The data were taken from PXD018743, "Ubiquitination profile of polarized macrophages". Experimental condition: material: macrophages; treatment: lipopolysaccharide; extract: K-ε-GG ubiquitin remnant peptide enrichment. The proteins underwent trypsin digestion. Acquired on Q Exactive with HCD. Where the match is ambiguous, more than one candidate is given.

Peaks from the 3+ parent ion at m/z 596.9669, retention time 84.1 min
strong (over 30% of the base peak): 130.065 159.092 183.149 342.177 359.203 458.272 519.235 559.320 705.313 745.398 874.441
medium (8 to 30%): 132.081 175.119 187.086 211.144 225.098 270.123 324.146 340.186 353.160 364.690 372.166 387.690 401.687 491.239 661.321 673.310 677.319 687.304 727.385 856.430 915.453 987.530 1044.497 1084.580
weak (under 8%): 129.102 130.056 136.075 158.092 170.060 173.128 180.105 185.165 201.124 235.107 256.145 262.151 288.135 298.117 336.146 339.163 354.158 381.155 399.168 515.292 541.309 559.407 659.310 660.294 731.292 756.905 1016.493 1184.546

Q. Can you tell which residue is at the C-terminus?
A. That is arginine (R).

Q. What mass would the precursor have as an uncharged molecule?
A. 1787.879 Da = 3 × (m/z − 1.00728).

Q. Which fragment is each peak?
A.
y1	175.119
y2	262.151
y3	359.203
y3²⁺	180.105
y4	458.272
y5	559.320
y6	745.398
y7	874.441
y8	987.530
y9	1084.580
b2	225.098
b3	372.166
b4	519.235
b5	705.313
b5²⁺	353.160
b6²⁺	401.687
b7	915.453
b8	1044.497
y1-NH3	158.092
y3-NH3	342.177
y5-H2O	541.309
y6-H2O	727.385
y6-NH3²⁺	364.690
y7-H2O	856.430
b3-H2O	354.158
b5-H2O	687.304
a4	491.239
a5	677.319
a8	1016.493
int. TV-CO	173.128
int. PL-CO	183.149
int. TV	201.124
int. PL	211.144
int. SF	235.107
int. WT-H2O	270.123
int. WT	288.135
int. PLE	340.186
immonium W	159.092

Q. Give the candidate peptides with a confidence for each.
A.
* HSFFWPLEWTVPSR - 0.99

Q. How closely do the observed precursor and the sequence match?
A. The calculated value is m/z 596.9667, and the resulting error is +0.3 ppm.

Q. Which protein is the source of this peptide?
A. Thioredoxin reductase 1, cytoplasmic (Txnrd1, Q9JMH6), residues 517 to 530.